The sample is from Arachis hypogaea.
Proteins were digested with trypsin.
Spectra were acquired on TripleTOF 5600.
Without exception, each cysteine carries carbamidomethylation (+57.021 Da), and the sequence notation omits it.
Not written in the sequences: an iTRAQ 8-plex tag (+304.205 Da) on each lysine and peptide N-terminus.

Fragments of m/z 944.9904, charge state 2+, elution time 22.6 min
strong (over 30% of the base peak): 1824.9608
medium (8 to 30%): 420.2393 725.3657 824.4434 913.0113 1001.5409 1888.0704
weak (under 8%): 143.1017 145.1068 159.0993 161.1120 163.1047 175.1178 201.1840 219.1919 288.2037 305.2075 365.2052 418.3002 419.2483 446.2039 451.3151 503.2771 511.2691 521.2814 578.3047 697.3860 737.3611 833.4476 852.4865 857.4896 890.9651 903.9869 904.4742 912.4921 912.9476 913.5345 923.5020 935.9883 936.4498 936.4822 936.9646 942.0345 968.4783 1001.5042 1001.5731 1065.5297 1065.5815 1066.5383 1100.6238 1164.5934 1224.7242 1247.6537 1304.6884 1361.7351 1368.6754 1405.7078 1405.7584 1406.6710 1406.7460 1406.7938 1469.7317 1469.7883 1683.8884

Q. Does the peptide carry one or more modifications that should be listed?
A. Yes, this peptide carries oxidation on M13.

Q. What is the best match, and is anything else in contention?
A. DTGFVGSALTSNM(ox)IR
Certainty: 99%

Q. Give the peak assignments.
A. y1+ (175.12), y2+ (288.20), b1+ (420.24), b2-H2O+ (503.28), b2+ (521.28), b3+ (578.30), b4+ (725.37), y6+ (737.36), b5+ (824.44), precursor-H2O++ (935.99), precursor-NH3++ (936.48), b7+ (968.48), y10+ (1065.53), y11+ (1164.59), y13-CH4SO+ (1304.69), y13+ (1368.68), y14+ (1469.73)

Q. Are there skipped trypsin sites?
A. The peptide contains none.

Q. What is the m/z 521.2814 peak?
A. mz=521.2814; ion=b2+; description=the first 2 residues (DT), charge 1+

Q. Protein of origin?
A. Methanethiol oxidase (Ahy_B04g069106, A0A444ZBQ0), residues 288 to 302 (other genes whose proteins hold it: 1).